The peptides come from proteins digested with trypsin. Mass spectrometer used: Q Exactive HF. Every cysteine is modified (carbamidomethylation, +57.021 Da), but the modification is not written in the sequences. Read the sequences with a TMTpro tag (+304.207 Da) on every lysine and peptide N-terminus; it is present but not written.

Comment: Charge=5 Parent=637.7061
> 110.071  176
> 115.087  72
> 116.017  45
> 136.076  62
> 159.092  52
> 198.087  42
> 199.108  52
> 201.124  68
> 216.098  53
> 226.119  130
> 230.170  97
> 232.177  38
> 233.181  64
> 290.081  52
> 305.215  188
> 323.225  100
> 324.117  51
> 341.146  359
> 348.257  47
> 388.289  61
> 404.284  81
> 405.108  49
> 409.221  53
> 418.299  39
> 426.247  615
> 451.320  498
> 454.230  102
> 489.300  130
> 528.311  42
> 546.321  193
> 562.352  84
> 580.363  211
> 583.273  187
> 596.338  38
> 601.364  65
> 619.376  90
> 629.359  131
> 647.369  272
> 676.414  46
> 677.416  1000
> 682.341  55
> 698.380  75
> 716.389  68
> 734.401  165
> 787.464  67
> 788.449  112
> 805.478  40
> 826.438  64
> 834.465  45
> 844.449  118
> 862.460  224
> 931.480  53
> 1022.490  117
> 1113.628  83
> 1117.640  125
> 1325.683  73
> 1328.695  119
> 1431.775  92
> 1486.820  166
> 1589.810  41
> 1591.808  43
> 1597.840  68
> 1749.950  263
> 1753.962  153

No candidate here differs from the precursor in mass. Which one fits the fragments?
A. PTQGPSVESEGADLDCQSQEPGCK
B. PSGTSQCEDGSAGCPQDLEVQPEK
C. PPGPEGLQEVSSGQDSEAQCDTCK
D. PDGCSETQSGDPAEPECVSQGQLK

The answer is PSGTSQCEDGSAGCPQDLEVQPEK, option B. Totals of matched b and y ions: 1 for A, 11 for B, 1 for C and 2 for D.

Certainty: almost certain
Matched peaks:
m/z 677.416: y3
m/z 451.320: y1
m/z 341.146: PQD internal
m/z 647.369: b4
m/z 862.460: b6
m/z 580.363: y2
m/z 546.321: b3
m/z 305.215: whole tag
m/z 583.273: PQDLE internal
m/z 1486.820: y10
m/z 734.401: b5
m/z 629.359: b4-H2O
m/z 489.300: b2
m/z 226.119: PQ internal
m/z 844.449: b6-H2O
m/z 1022.490: b7
m/z 788.449: y4-NH3
m/z 454.230: PQDL internal
m/z 619.376: a4
m/z 562.352: y2-H2O
m/z 716.389: b5-H2O
m/z 787.464: y4-H2O
m/z 682.341: PQDLEV internal
m/z 216.098: SQ internal
m/z 290.081: CE internal
m/z 405.108: CED internal
m/z 834.465: a6
m/z 198.087: SQ-H2O internal
m/z 528.311: b3-H2O
m/z 805.478: y4